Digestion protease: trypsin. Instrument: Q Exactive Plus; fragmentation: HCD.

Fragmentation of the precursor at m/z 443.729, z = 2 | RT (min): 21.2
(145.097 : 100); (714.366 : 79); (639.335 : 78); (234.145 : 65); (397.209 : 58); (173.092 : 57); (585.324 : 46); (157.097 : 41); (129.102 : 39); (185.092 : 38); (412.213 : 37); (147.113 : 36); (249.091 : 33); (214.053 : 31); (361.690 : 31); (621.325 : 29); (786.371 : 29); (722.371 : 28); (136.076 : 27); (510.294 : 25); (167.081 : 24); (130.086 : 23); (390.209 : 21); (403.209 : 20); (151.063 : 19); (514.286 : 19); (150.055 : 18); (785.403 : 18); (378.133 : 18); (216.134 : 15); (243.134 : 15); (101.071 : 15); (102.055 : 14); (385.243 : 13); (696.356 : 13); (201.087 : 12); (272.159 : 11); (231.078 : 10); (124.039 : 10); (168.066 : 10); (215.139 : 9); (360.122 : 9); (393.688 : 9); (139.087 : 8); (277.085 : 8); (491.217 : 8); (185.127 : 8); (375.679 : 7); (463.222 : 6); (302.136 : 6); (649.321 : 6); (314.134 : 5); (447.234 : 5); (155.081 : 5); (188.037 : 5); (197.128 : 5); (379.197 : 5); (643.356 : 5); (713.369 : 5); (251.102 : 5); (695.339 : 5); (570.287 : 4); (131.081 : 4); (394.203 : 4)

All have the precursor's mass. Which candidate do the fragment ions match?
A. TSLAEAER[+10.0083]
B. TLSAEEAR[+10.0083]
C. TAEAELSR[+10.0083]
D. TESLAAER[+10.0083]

(C)
Number of matched b and y ions: 2 for A, 3 for B, 9 for C and 2 for D.

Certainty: secure
Annotation:
y_1: 185.127
y_2: 272.159
y_3: 385.243
y_4: 514.286
y_5: 585.324
y_6: 714.366
y_7: 785.403
b_2: 173.092
b_3: 302.136
y_6-H2O: 696.356
b_2-H2O: 155.081
a_2: 145.097
imm. E: 102.055